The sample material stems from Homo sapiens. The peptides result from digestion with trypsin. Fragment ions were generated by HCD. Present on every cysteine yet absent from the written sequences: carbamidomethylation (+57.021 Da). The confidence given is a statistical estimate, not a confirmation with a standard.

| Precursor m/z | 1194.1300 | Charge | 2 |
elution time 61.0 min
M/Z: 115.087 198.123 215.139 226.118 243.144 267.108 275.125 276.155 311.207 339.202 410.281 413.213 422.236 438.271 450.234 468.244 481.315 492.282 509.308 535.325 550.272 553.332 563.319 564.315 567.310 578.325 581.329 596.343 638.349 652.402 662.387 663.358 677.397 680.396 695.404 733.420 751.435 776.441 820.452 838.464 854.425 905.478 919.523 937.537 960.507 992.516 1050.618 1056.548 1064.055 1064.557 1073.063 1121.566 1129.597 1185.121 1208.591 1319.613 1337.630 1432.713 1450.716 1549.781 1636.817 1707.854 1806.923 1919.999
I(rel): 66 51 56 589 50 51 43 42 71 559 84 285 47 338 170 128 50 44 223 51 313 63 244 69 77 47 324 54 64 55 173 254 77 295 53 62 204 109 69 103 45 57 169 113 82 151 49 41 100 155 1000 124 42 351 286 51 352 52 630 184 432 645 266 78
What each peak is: 198.123: internal PQ-CO, 215.139: a(2), 226.118: internal PQ, 267.108: internal HE, 275.125: internal HH, 276.155: y(2), 339.202: internal LPQ, 413.213: y(3), 438.271: internal PQLV, 450.234: b(4)-H2O, 468.244: b(4), 509.308: internal PQLVA, 550.272: y(4), 553.332: a(5), 563.319: b(5)-H2O, 581.329: b(5), 596.343: internal PQLVAS, 652.402: a(6), 662.387: b(6)-H2O, 663.358: y(5), 680.396: b(6), 733.420: b(7)-H2O, 751.435: b(7), 776.441: y(6), 820.452: b(8)-H2O, 838.464: b(8), 854.425: y(15)^2, 905.478: y(7), 919.523: b(9)-H2O, 937.537: b(9), 960.507: y(17)^2, 992.516: y(8), 1050.618: b(10), 1056.548: b(19)^2, 1064.055: y(19)-H2O^2, 1064.557: y(19)-NH3^2, 1073.063: y(19)^2, 1121.566: y(9), 1129.597: y(20)^2, 1185.121: precursor-H2O^2, 1208.591: y(10), 1319.613: y(11)-H2O, 1337.630: y(11), 1432.713: y(12)-H2O, 1450.716: y(12), 1549.781: y(13), 1636.817: y(14), 1707.854: y(15), 1806.923: y(16), 1919.999: y(17)
Proposed sequence: ELPQLVASVIESESEILHHEK - 99%
PTMs: none; Matched intensity: 92%; Bond coverage: 18 of 20; Organism: Homo sapiens; Observed mass: 2386.245 Da